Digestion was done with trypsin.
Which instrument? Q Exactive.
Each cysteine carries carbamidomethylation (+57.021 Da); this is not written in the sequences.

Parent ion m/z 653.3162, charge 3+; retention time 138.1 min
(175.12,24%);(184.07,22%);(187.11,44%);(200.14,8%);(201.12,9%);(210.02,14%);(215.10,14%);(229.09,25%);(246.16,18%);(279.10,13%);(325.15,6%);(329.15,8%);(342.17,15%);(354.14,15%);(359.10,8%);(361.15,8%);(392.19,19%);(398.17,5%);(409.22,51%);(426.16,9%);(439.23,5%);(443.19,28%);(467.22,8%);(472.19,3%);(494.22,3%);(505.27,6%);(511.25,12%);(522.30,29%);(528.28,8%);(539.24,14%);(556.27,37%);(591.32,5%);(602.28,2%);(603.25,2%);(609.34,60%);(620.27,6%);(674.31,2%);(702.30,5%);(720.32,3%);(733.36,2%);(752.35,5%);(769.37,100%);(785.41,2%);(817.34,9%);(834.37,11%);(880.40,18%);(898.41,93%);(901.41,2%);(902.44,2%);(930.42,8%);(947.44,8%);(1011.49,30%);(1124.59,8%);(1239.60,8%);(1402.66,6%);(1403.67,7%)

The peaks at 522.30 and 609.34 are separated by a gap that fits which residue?
The distance between the peaks is 87.04, which fits the residue mass of serine (S), 87.03.

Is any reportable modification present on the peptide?
No modifications to list.

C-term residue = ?
That is arginine (R).

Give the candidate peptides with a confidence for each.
{"DVNNIYDILECSLYAR": 0.99}

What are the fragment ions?
175.12 y1
187.11 a2
201.12 SL internal
215.10 b2
229.09 NN internal
246.16 y2
279.10 YD internal
329.15 b3
342.17 NNI internal
361.15 CSL internal
409.22 y3
426.16 b4-NH3
443.19 b4
505.27 y4-NH3
522.30 y4
528.28 a5
539.24 b5-NH3
556.27 b5
591.32 y5-H2O
609.34 y5
702.30 b6-NH3
752.35 y6-NH3
769.37 y6
817.34 b7-NH3
834.37 b7
880.40 y7-H2O
898.41 y7
930.42 b8-NH3
947.44 b8
1011.49 y8
1239.60 y10
1402.66 y11
1403.67 y11 M+1

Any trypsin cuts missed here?
No missed sites.

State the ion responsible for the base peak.
m/z 769.37 is assigned as y6, that is, the last 6 residues (CSLYAR), charge 1+.

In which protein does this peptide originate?
Complement C3 (LOC106569365, A0A1S3LZ12), residues 306 to 321.

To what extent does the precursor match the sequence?
The mass error is +0.8 ppm, as the calculated m/z is 653.3157.